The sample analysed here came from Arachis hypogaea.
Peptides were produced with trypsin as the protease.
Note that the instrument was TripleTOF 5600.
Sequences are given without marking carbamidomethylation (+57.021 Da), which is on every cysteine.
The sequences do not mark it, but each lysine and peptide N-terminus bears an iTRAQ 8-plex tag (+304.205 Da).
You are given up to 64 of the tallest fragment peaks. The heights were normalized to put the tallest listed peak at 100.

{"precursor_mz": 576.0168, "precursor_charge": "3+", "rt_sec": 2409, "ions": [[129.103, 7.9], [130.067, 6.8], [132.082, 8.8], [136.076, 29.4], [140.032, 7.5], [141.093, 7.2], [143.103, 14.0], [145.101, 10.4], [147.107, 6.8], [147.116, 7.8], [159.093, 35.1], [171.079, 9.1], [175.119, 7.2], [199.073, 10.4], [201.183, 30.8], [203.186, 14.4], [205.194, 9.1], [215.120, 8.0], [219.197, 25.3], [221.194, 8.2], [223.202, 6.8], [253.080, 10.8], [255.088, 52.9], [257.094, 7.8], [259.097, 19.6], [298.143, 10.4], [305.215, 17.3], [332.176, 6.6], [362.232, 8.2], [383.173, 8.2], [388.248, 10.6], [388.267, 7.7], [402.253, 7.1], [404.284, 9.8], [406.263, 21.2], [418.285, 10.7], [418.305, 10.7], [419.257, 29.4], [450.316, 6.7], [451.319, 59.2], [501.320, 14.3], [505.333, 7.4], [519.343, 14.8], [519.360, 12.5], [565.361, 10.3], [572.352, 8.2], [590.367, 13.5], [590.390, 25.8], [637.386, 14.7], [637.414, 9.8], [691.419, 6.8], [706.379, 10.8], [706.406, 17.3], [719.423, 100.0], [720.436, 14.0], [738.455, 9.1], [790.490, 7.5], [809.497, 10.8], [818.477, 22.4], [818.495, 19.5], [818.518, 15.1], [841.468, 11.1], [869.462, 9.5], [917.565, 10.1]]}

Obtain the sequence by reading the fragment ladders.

Precursor m/z 576.0168, charge 3+, neutral mass 1725.029 Da.

b ions read from the N-terminal end; the starting point is a proton (1.007):
b1 406.263: +405.256 = T with the terminal +304.21
b2 519.343: +113.080 = L/I
b3 590.390: +71.047 = A
b4 719.423: +129.033 = E
b5 818.495: +99.072 = V
b6 917.565: +99.070 = V
Difference between MH+ less water and the last b ion: 790.46 = a gap, not read here

What the steps support is TLAEVV[gap 790.46]; they leave the rest open. L stands for leucine or isoleucine, which have the same mass.

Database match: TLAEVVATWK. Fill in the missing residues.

- ATWK(+304.21): calculated 790.464, observed 790.46
Total: 1725.029 Da calculated, 1725.029 Da from the precursor.

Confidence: very strong, 99%
Assignments: 451.319 y1 +K | 637.386 y2 +W | 738.455 y3 +T | 809.497 y4 +A | 406.263 b1 +T | 519.343 b2 +L | 590.390 b3 +A | 719.423 b4 +E | 818.495 b5 +V | 917.565 b6 +V | 720.436 y3-H2O | 159.093 immonium W | 305.215 cleaved tag